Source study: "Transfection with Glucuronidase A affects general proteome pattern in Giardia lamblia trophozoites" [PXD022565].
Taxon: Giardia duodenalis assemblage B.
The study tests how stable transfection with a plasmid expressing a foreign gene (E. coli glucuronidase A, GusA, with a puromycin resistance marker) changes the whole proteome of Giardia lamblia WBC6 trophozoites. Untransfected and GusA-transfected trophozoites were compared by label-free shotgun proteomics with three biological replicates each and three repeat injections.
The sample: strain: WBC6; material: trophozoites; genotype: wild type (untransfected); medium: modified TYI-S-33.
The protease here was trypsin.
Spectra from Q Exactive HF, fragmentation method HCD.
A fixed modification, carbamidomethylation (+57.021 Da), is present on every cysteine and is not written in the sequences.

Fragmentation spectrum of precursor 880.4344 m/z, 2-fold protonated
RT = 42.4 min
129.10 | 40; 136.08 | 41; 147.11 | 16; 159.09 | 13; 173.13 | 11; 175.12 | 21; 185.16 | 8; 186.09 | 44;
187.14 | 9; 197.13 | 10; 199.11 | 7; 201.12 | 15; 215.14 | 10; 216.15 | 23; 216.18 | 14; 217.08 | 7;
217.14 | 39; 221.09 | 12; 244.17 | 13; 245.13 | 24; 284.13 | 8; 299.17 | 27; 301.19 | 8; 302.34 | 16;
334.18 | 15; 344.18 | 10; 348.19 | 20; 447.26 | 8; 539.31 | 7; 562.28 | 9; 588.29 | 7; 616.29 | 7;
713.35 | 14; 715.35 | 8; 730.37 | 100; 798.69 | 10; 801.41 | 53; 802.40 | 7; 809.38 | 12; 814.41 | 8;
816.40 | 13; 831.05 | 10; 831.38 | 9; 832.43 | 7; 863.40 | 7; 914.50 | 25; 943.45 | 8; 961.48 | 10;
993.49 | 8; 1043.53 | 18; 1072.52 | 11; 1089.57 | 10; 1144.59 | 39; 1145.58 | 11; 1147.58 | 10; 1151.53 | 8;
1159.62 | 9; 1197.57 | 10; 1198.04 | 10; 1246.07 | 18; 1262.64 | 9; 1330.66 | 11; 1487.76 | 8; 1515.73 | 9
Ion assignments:
147.11,y1
348.19,y3
447.26,y4
562.28,y5
730.37,y7
801.41,y8
914.50,y9
1043.53,y10
1144.59,y11
1330.66,y12
1515.73,y15
245.13,b2
616.29,b6
129.10,y1-H2O
713.35,y7-NH3
217.14,a2
186.09,internal AGG
284.13,internal PAD
299.17,internal LAGG
159.09,W immonium
Shortlist:
* MLAGGWTELAPADVNSK (0.99)
Modifications: none; Theoretical neutral mass: 1758.8611 Da; Error: -3.9 ppm; Intensity explained: 51%; Backbone bonds with an ion: 11 of 16; Residues whose order the peaks leave open: M1-L2, A3-G5, P11-A12, N15-S16